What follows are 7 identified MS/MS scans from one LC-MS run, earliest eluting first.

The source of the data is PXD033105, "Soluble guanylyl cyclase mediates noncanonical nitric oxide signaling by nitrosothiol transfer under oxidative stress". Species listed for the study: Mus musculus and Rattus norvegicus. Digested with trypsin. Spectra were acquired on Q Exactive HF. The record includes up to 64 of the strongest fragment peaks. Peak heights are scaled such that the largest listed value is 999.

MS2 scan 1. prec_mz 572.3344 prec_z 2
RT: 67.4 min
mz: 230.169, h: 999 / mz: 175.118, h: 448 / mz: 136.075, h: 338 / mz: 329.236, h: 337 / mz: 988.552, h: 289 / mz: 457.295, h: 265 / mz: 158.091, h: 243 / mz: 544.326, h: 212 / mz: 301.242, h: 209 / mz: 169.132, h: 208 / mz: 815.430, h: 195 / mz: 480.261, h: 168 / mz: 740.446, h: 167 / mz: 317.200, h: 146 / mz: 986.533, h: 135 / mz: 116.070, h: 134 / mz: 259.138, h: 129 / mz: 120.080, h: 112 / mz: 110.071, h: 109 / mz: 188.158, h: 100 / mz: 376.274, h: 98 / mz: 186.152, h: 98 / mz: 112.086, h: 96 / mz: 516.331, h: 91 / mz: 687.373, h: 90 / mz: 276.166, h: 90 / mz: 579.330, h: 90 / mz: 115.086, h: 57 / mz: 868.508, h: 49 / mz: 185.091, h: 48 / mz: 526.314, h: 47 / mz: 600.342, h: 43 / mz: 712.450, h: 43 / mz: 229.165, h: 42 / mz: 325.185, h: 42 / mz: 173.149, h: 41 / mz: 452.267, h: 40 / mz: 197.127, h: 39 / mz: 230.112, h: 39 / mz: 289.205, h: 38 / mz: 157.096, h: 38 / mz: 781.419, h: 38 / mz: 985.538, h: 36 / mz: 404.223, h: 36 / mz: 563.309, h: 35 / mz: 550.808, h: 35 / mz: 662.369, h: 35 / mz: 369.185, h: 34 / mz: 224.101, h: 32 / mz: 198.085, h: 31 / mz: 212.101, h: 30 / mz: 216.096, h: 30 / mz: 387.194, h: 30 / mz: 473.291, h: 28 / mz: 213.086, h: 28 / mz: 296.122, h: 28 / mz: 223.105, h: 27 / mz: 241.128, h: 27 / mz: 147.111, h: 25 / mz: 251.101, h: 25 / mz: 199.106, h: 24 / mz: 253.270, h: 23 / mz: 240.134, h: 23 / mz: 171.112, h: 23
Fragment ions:
y1	175.118
y2	276.166
y3	404.223
y5	600.342
y6	687.373
y7	815.430
b1	329.236
b2	457.295
b3	544.326
b5	740.446
b6	868.508
y1-NH3	158.091
y2-NH3	259.138
y3-NH3	387.194
b3-H2O	526.314
a1	301.242
a3	516.331
a5	712.450
int. PVQ	325.185
immonium R-NH3	112.086
cleaved tag	230.169
Plausible peptides: {"[+229.1629]-VQSPVQTR": 0.99}
Formula: C46[13C]4H87N14[15N]O15 | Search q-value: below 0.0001 | Species: Rattus norvegicus | Order not fixed by the main ion series: P4-V5

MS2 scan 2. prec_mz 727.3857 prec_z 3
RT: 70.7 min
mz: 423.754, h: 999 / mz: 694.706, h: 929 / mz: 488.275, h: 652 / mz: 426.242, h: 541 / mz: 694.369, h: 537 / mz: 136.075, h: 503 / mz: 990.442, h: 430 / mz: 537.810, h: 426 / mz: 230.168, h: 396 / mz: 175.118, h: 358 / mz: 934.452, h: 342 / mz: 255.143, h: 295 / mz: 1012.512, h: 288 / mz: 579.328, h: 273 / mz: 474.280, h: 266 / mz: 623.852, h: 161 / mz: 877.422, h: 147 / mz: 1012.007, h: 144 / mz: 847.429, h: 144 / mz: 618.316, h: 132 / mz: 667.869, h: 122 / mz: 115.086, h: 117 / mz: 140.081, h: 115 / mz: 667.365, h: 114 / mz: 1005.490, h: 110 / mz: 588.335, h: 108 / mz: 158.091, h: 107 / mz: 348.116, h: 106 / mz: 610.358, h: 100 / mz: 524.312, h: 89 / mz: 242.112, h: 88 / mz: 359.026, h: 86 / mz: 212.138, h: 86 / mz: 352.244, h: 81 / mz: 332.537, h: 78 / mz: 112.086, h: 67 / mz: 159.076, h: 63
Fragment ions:
y1	175.118
y6	618.316
y9	847.429
y10	934.452
y11	1005.490
b4^2	423.754
b5^2	488.275
b6^2	537.810
b7^2	588.335
b8^2	623.852
b9^2	667.365
y1-NH3	158.091
y2-NH3	255.143
b7-H2O^2	579.328
int. AS	159.076
immonium R-NH3	112.086
cleaved tag	230.168
b9^2 13C	667.869
Plausible peptides: {"[+229.1629]-K[+229.1629]GSDEVTASSAATGTSPR": 0.90}
Formula: C84[13C]8H156N24[15N]2O34 | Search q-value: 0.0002 | Species: Rattus norvegicus | Order not fixed by the main ion series: K1-D4, S10-A12, T13-P17

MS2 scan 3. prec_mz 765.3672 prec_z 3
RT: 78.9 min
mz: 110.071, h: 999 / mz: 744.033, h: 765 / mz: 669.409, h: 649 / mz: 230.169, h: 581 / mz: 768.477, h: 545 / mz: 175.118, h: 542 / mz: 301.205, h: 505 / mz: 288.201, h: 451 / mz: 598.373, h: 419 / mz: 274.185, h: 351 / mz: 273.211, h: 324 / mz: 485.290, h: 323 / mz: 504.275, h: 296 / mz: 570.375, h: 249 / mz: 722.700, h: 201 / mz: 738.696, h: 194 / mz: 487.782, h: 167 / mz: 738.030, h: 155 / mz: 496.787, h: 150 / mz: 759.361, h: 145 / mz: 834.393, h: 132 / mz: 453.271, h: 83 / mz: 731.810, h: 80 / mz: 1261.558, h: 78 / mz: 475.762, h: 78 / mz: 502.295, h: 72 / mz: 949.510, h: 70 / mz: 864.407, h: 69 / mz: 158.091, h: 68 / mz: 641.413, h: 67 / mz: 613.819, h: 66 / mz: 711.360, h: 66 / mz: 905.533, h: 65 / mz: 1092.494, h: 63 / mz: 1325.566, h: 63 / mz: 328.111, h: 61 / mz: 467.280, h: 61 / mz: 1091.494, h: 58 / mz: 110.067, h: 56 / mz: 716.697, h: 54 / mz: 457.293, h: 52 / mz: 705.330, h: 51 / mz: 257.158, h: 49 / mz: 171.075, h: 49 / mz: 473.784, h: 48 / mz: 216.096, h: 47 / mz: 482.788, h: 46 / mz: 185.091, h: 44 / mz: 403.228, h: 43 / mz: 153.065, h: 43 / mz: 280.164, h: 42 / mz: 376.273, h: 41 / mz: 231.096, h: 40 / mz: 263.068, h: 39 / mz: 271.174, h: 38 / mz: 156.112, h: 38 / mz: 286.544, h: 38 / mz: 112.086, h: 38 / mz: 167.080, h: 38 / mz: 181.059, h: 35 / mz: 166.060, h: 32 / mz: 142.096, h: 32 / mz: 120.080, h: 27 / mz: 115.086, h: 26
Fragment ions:
y1	175.118
y2	274.185
y3	403.228
y4	504.275
y7	834.393
b1	301.205
b3	485.290
b4	598.373
b5	669.409
b6	768.477
b7	905.533
b7^2	453.271
b8^2	496.787
b10^2	613.819
y1-NH3	158.091
y2-NH3	257.158
y10-CH4SO	1091.494
b3-H2O	467.280
b8-H2O^2	487.782
a1	273.211
a3	457.293
a4	570.375
a5	641.413
prec-CH4SO^3	744.033
prec-H2O^3	759.361
int. PS-H2O	167.080
int. PS	185.091
int. SQ	216.096
int. TE	231.096
immonium H	110.071
immonium R-NH3	112.086
cleaved tag	230.169
y10-CH4SO 13C	1092.494
Plausible peptides: {"[+229.1629]-APSIAVHSM[+15.9949]SSM[+15.9949]SQDTEVR": 0.99}
Formula: C90[13C]4H157N26[15N]O35S2 | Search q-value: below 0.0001 | Species: Rattus norvegicus | Order not fixed by the main ion series: P2-S3, M9-S10, S11-M12, S13-D15

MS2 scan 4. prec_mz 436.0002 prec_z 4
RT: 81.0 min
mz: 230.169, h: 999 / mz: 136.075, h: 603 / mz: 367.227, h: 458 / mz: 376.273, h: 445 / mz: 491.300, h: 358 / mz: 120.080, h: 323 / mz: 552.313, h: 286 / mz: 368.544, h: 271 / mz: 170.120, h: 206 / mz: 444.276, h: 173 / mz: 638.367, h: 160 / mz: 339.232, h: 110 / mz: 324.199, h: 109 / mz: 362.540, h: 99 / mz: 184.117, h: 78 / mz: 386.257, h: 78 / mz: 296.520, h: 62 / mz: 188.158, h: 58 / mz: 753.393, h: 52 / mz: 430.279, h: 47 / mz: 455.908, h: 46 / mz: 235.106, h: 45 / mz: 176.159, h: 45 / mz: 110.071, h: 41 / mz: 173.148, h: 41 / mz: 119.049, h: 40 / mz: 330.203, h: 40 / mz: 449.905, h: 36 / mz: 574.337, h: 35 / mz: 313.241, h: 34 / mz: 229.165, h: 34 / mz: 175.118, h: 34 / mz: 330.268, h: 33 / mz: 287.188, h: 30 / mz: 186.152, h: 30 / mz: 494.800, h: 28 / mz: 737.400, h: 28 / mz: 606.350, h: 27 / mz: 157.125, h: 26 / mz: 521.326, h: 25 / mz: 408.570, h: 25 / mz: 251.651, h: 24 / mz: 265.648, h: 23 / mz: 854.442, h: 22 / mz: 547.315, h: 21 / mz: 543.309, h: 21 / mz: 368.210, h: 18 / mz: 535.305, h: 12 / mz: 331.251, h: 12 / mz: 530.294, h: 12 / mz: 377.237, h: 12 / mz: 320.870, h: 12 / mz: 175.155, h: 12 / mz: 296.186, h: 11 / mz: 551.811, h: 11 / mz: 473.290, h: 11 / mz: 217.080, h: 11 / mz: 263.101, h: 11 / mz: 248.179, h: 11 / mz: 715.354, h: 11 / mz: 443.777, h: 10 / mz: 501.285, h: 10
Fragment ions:
y1	376.273
y2	491.300
y3	638.367
y4	753.393
y5	854.442
y6^2	606.350
b1	367.227
b1^2	184.117
b2	530.294
b2^2	265.648
b3^2	444.276
b3^3	296.520
b4^2	494.800
b4^3	330.203
b5^2	552.313
b5^3	368.544
b7^3	455.908
y2-H2O	473.290
b5-H2O^2	543.309
a1	339.232
int. TD	217.080
int. DF-CO	235.106
int. DF	263.101
int. YK[+229.1629]	521.326
int. K[+229.1629]TD	574.337
int. YK[+229.1629]TD	737.400
immonium H	110.071
immonium F	120.080
immonium Y	136.075
cleaved tag	230.169
Plausible peptides: {"[+229.1629]-HYK[+229.1629]TDFDK[+229.1629]": 0.99}
Formula: C72[13C]12H128N15[15N]3O21 | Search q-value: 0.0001 | Order not fixed by the main ion series: none

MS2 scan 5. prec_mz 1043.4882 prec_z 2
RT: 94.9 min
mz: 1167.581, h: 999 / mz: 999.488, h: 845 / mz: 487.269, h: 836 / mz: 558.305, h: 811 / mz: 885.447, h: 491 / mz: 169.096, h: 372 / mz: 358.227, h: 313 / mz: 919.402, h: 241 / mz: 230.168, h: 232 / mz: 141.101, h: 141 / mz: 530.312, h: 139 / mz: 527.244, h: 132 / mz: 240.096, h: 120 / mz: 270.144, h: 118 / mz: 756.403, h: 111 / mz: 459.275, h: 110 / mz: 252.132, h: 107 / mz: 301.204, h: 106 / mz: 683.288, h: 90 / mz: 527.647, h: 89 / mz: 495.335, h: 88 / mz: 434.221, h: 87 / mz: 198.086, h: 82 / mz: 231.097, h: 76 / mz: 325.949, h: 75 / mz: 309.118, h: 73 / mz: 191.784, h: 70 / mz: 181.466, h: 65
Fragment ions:
y9	919.402
b1	301.204
b2	358.227
b3	487.269
b4	558.305
b6	756.403
b7	885.447
b8	999.488
b10	1167.581
a3	459.275
a4	530.312
int. AP-CO	141.101
int. AP	169.096
int. TE	231.097
int. APT-H2O	252.132
int. APT	270.144
int. PATEQ	527.244
cleaved tag	230.168
Plausible peptides: {"[+229.1629]-AGEAPTENPAPATEQSSAE": 0.90}
Formula: C83[13C]4H137N22[15N]O36 | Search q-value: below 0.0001 | Order not fixed by the main ion series: P5-T6, P9-A10, P11-E19

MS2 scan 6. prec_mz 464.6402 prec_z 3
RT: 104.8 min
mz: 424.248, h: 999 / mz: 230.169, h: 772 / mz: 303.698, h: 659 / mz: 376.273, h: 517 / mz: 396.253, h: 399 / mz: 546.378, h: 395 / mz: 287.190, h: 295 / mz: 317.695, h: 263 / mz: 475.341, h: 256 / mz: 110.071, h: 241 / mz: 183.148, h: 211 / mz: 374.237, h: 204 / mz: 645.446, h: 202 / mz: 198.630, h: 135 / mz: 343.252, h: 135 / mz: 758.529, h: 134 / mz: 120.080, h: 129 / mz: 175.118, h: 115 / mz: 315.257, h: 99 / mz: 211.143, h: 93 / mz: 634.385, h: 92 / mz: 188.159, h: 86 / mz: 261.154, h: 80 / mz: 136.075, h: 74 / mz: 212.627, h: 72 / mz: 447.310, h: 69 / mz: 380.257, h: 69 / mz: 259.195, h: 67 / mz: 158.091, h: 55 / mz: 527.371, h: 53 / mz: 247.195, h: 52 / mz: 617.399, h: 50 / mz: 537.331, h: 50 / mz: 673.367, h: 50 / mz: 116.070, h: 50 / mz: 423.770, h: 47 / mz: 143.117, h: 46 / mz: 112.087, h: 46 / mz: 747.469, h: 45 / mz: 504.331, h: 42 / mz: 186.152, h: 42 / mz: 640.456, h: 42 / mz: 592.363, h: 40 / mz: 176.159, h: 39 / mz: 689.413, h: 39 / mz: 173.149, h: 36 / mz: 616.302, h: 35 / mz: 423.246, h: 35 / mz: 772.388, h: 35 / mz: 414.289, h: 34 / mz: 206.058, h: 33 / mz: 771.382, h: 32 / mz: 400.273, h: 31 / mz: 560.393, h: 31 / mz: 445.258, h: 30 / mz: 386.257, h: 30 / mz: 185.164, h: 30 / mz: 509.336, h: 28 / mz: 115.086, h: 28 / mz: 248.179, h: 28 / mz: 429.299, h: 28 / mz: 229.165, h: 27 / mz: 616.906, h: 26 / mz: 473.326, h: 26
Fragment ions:
y1	376.273
y2	475.341
y3	546.378
y4	645.446
y5	758.529
b1	287.190
b2	424.248
b2^2	212.627
b3^2	261.154
b4	634.385
b4^2	317.695
b5	747.469
b5^2	374.237
b6^2	423.770
a1	259.195
a2	396.253
int. PL-CO	183.148
int. PL	211.143
immonium H	110.071
cleaved tag	230.169
Plausible peptides: {"[+229.1629]-GHPLLVAVK[+229.1629]": 0.99}
Formula: C60[13C]8H116N14[15N]2O14 | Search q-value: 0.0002 | Order not fixed by the main ion series: none

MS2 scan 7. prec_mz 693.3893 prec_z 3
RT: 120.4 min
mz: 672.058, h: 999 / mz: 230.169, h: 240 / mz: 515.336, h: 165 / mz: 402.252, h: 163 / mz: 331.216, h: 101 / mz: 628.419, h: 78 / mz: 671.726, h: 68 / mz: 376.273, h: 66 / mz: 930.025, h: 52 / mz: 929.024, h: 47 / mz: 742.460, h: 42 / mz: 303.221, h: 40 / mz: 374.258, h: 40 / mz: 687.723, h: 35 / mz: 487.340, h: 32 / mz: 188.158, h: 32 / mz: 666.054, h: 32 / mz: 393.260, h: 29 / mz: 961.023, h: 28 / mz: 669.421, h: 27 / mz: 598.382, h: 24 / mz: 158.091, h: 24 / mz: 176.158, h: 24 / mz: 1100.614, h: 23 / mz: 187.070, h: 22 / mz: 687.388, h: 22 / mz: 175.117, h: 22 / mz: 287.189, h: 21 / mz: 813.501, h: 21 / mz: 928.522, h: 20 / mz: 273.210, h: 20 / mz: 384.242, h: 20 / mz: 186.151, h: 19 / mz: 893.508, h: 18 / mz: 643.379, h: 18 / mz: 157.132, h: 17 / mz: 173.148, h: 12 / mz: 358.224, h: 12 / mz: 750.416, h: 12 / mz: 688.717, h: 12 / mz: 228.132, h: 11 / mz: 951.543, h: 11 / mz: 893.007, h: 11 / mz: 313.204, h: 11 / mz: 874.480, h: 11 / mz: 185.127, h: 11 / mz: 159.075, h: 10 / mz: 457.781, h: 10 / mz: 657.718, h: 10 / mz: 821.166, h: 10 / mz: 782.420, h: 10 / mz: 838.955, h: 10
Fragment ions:
y1	376.273
y12^2	782.420
y13^2	838.955
y14^2	874.480
b1	331.216
b2	402.252
b3	515.336
b4	628.419
b5	742.460
b6	813.501
b9	1100.614
y12-CH4SO^2	750.416
b2-H2O	384.242
a1	303.221
a2	374.258
a3	487.340
prec-CH4SO^3	672.058
prec-H2O^3	687.388
cleaved tag	230.169
prec-H2O^3 13C	687.723
Plausible peptides: {"[+229.1629]-TALINATGEEVAM[+15.9949]RK[+229.1629]": 0.98}
Formula: C83[13C]8H158N22[15N]2O28S | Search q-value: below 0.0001 | Order not fixed by the main ion series: T7-E9, E10-R14